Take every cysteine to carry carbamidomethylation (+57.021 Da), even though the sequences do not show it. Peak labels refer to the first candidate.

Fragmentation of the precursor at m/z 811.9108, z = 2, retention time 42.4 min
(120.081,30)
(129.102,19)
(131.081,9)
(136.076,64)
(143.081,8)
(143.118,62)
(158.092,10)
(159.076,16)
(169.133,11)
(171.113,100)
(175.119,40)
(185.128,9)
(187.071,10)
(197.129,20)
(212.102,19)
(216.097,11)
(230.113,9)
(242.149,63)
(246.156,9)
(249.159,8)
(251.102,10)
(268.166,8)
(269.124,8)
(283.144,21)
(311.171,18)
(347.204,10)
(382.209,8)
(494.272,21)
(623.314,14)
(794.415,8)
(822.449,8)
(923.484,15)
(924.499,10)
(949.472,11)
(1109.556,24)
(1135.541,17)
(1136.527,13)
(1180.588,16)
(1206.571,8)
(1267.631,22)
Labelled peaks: none made
Hits: unassigned

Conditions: Protease: trypsin. The data were collected using HCD fragmentation.